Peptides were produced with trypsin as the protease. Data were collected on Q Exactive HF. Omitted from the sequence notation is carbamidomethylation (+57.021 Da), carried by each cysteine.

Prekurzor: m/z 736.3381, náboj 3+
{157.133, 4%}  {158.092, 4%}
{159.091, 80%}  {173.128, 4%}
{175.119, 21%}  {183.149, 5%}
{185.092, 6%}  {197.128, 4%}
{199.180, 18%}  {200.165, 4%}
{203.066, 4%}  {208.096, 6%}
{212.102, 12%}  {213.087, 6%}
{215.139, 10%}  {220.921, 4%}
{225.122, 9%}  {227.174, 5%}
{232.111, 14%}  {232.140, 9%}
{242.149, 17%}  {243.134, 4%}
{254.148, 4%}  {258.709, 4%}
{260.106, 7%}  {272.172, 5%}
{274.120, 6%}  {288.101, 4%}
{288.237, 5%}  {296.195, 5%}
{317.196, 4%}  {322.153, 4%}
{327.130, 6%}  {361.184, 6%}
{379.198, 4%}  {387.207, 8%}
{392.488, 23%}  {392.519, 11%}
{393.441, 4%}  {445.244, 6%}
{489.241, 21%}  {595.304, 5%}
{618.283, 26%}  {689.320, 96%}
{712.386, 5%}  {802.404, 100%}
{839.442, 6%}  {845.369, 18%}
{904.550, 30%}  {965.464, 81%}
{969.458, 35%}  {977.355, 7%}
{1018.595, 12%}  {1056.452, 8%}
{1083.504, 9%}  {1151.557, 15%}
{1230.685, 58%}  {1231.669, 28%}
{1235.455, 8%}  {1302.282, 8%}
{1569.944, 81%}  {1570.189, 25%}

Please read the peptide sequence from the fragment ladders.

The neutral mass is 2205.992 Da for the 3+ precursor at m/z 736.3381.

The y ladder begins at 19.018 (water plus a proton) and is read from the C-terminus:
y1 175.119: +156.101 = R
y2 232.140: +57.021 = G
y3 361.184: +129.044 = E
y4 489.241: +128.057 = Q
y5 618.283: +129.042 = E
y6 689.320: +71.037 = A
y7 802.404: +113.084 = L/I
y8 965.464: +163.060 = Y
The whole peptide (MH+) lies 1241.54 above the last y ion, matching residues left unassigned

Here is the b series, read from the N-terminus and starting from a proton (1.007):
b2 227.174: +226.167 = a mass that would fit L/I + L/I
b3 387.207: +160.033 = C(+57.02)
b ion 845.369: +458.162 = residues left unassigned

Given the precursor mass, the b ion at 845.369 and the y ion at 965.464 break bonds that are 397.17 apart: residues left unassigned

From these steps alone: <gap 226.167>C<gap 458.162><gap 397.17>YLAEQEGR. L stands for leucine or isoleucine, which have the same mass.

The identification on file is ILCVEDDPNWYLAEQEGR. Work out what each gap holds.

Gap 226.167 -> IL (226.168)
Gap 458.162 -> VEDD (458.165)
Gap 397.17 -> PNW (397.175)
Whole peptide: calculated 2206.000 Da, measured 2205.992.

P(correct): 99%
Labelled peaks: {"158.092": "y1-NH3", "159.091": "imm W", "175.119": "y1", "185.092": "internal-DP-CO", "199.180": "a2", "212.102": "internal-PN", "213.087": "internal-DP", "227.174": "b2", "232.111": "internal-CV-CO", "232.140": "y2", "260.106": "internal-CV", "274.120": "internal-LC", "327.130": "internal-DPN", "361.184": "y3", "387.207": "b3", "489.241": "y4", "618.283": "y5", "689.320": "y6", "802.404": "y7", "845.369": "b7", "965.464": "y8"}